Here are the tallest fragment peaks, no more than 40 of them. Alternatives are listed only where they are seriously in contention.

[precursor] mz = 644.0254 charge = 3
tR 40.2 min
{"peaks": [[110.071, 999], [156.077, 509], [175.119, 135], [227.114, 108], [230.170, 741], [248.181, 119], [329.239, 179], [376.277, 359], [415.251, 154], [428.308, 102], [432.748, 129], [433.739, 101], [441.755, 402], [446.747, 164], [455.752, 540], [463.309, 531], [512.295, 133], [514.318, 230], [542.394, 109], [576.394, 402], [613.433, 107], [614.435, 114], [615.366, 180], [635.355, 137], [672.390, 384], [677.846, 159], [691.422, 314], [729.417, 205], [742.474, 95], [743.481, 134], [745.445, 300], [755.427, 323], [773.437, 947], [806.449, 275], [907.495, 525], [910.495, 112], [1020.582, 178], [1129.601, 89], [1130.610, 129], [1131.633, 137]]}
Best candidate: [TMT6plex]-GQVTGTHLTN[Deamidated]DISK[TMT6plex]
How sure: 99%
Also possible: none
Modified residues: a TMT 6/10/11-plex tag on the N-terminus, deamidation on N10 and a TMT 6/10/11-plex tag on K14
Elemental formula: C77[13C]8H142N20[15N]2O28
Calculated monoisotopic mass: 1929.0573 Da
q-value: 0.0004
Taxon: Mus musculus
Neutral mass: 1929.054 Da
Order not shown by the fragments: G1-Q2
Annotation:
| m/z | ion |
|---|---|
| 110.07 | immonium H |
| 230.17 | whole tag |
| 376.28 | y1 |
| 415.25 | b2 |
| 446.75 | b7-H2O++ |
| 455.75 | b7++ |
| 463.31 | y2 |
| 512.30 | b8++ |
| 514.32 | b3 |
| 576.39 | y3 |
| 615.37 | b4 |
| 672.39 | b5 |
| 677.85 | b11++ |
| 691.42 | y4 |
| 745.45 | a6 |
| 755.43 | b6-H2O |
| 773.44 | b6 |
| 806.45 | y5 |
| 907.50 | y6 |
| 910.50 | b7 |
| 1020.58 | y7 |

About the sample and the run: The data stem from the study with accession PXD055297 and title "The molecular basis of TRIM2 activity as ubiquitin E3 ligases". The study covers Homo sapiens and Mus musculus. The sample: method: TMT isobaric labelling, high pH reversed-phase fractionation, nanoLC-MS/MS DDA; fraction: fraction 10. Proteins were digested with trypsin. These are HCD spectra.